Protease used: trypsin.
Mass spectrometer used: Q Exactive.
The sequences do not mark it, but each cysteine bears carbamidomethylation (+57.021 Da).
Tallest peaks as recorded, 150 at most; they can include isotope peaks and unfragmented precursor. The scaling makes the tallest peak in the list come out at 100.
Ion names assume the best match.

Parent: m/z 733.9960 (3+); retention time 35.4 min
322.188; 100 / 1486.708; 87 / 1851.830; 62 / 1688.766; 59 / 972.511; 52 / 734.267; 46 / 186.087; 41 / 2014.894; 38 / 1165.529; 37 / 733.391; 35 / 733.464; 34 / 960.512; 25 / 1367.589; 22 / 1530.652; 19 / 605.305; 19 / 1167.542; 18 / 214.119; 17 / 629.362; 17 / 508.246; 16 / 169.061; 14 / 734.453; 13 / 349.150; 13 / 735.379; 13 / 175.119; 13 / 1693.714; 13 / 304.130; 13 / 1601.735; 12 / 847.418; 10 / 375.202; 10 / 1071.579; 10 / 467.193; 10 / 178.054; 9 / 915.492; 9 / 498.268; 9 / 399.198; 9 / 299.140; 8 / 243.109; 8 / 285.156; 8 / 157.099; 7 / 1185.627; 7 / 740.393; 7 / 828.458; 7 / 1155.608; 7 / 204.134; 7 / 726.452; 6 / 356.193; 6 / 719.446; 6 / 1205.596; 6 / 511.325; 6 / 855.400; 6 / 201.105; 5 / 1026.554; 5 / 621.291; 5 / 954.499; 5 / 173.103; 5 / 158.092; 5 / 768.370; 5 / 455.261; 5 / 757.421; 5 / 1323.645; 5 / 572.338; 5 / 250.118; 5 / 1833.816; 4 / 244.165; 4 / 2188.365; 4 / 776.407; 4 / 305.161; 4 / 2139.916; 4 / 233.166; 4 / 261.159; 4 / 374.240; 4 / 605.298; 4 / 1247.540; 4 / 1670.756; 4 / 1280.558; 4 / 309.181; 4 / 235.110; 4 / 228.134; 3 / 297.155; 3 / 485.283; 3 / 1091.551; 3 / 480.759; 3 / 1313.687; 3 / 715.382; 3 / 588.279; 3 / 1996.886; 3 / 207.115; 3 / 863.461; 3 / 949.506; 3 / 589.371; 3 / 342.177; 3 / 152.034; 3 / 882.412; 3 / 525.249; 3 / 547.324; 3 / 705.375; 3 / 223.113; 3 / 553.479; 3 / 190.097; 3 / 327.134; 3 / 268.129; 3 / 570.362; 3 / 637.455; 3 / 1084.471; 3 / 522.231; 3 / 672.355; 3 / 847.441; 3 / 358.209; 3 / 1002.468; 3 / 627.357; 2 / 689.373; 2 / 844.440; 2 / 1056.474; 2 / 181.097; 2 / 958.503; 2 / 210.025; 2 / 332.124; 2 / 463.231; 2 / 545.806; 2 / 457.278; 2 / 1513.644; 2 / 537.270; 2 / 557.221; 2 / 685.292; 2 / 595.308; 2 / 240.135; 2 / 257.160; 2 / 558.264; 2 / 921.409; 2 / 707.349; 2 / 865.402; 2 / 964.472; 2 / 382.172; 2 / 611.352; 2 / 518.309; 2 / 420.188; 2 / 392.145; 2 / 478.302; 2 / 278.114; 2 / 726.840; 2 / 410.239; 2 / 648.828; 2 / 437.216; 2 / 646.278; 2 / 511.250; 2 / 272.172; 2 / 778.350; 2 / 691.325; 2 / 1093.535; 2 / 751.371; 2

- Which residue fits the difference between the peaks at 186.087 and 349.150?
  Between the peaks lies a gap of 163.063, matching tyrosine (Y), for which the residue mass is 163.063.

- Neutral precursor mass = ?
  Using (m/z − 1.00728) × 3, the mass is 2198.966 Da.

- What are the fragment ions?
  - 158.092: a2+
- 169.061: b2-NH3+
- 175.119: y1+
- 186.087: b2+
- 250.118: int(NY-CO)
- 278.114: int(NY)
- 299.140: int(YY-CO)
- 305.161: y2-NH3+
- 322.188: y2+
- 327.134: int(YY)
- 332.124: b3-NH3+
- 349.150: b3+
- 420.188: y3-NH3+
- 437.216: y3+
- 508.246: y4+
- 522.231: int(SDYR)
- 588.279: y5-NH3+
- 605.305: y5+
- 768.370: y6+
- 855.400: y7+
- 1167.542: y10+
- 1323.645: y11+
- 1486.708: y12+
- 1601.735: y13+
- 1670.756: y14-H2O+
- 1688.766: y14+
- 1833.816: y15-H2O+
- 1851.830: y15+
- 1996.886: y16-H2O+
- 2014.894: y16+

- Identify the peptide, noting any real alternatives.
  ANYYSDYRPSQSYPADFR [secure]